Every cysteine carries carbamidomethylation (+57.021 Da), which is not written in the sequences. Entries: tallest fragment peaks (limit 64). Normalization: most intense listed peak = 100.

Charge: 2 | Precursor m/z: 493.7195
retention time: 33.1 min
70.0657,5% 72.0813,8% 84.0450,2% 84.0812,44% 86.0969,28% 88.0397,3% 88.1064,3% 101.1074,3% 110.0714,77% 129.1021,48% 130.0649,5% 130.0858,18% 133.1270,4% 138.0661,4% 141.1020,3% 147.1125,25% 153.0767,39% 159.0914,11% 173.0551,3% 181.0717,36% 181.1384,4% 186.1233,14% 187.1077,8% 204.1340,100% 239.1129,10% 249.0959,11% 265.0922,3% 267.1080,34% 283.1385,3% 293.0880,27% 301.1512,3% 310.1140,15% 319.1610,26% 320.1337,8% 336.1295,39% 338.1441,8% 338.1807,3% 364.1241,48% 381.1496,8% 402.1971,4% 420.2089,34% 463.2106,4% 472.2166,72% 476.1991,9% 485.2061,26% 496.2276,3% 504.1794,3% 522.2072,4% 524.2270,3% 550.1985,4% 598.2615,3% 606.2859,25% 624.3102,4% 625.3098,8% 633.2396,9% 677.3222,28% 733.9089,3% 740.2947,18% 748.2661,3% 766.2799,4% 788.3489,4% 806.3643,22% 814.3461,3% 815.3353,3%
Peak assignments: 147.11 (y1+); 204.13 (y2+); 319.16 (y3+); 420.21 (y4+); 606.29 (y5+); 677.32 (y6+); 806.36 (y7+); 181.07 (b1+); 310.11 (b2+); 381.15 (b3+); 129.10 (y1-H2O+); 130.09 (y1-NH3+); 186.12 (y2-H2O+); 187.11 (y2-NH3+); 301.15 (y3-H2O+); 402.20 (y4-H2O+); 788.35 (y7-H2O+); 153.08 (a1+); 485.21 (precursor-NH3++); 173.06 (int(DG)); 84.05 (imm(E-H2O)); 84.08 (imm(K-NH3)); 88.04 (imm(D)); 101.11 (imm(K)); 110.07 (imm(H)); 159.09 (imm(W))
Top hit: [Carbamyl]-HEAWTDGK (99%)
Precursor error: -0.9 ppm | Matched intensity: 60% | Cleavages seen: 7 of 7 | Residues whose order the peaks leave open: none

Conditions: In terms of species, the sample is from Homo sapiens. Note that fragmentation was by HCD.